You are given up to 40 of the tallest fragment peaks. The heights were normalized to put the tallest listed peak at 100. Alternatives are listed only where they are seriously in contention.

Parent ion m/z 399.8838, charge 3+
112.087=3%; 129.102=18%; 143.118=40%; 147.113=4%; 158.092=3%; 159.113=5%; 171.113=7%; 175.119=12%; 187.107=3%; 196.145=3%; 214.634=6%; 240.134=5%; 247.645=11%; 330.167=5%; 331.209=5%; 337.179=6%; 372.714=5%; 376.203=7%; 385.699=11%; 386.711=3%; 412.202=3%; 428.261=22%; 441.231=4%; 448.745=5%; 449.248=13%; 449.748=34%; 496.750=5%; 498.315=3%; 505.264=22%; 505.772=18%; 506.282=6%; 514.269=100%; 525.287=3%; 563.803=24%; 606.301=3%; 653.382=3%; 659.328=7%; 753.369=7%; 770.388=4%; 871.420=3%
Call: AVEKFEYRR [99%]
Monoisotopic mass: 1196.6302 Da; Mass error: -0.5 ppm; Matched intensity: 65%; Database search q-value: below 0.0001; Protein's organism: Akkermansia muciniphila; Residues whose order the peaks leave open: F5-E6, Y7-R8
Peak labels: 112.087 immonium R-NH3, 143.118 a2, 158.092 y1-NH3, 171.113 b2, 175.119 y1, 247.645 y3++, 376.203 y8+++, 385.699 y5++, 441.231 y6-NH3++, 449.748 y6++, 505.264 y7-H2O++, 514.269 y7++, 563.803 y8++, 606.301 y4-NH3, 753.369 y5-NH3, 770.388 y5

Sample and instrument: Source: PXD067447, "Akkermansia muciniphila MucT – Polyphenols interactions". The biological source of the sample is Akkermansia muciniphila ATCC BAA-835. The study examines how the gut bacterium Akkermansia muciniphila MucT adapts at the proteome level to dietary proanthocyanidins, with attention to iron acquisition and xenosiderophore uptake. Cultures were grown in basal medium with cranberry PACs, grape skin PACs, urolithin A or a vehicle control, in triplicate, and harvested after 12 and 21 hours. Recorded for this sample: strain: MucT (ATCC BAA-835); material: cells; medium: basal medium; treatment: vehicle control; time: 21 h. The proteins had been digested by trypsin. Instrument used: Orbitrap Exploris 480. Fragmentation used: HCD.